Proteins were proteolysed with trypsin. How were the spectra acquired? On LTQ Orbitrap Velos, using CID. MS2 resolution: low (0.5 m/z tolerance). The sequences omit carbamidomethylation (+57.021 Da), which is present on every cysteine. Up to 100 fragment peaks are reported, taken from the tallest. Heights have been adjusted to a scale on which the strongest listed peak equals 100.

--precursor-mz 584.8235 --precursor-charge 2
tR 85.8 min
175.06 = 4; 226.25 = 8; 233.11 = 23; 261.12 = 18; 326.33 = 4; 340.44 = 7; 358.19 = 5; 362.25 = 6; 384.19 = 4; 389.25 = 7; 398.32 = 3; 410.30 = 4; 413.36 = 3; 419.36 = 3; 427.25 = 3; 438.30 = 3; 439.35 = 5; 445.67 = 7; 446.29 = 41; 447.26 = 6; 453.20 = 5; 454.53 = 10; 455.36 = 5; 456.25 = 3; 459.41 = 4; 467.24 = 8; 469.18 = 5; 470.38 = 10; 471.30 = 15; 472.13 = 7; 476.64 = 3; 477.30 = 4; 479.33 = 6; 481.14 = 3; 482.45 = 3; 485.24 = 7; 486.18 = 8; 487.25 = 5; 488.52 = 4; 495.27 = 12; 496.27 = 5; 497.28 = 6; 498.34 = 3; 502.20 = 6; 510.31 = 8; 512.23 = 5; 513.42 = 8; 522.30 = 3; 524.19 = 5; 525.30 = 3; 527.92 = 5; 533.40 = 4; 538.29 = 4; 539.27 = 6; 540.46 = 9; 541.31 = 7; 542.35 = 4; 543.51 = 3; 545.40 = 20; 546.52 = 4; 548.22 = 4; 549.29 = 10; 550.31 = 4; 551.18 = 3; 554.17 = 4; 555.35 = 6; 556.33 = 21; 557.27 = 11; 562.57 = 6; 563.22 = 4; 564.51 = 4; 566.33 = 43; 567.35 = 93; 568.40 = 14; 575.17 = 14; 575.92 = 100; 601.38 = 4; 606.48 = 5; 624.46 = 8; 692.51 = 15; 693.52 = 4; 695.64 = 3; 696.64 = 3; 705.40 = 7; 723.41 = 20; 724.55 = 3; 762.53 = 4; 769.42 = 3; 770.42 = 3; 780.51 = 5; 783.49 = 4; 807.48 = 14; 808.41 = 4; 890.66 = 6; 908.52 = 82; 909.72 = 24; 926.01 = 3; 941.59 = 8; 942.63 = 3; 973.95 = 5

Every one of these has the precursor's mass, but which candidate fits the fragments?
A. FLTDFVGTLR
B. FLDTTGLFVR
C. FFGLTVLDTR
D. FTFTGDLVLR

Candidate A.

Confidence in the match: very high
Assigned peaks: 175.06 y_1, 389.25 y_3, 446.29 y_4, 545.40 y_5, 692.51 y_6, 807.48 y_7, 908.52 y_8, 261.12 b_2, 362.25 b_3, 477.30 b_4, 723.41 b_6, 780.51 b_7, 705.40 b_6-H2O, 233.11 a_2, 575.92 p-H2O 2+, 447.26 y_4 isotope, 546.52 y_5 isotope, 693.52 y_6 isotope, 724.55 b_6 isotope, 808.41 y_7 isotope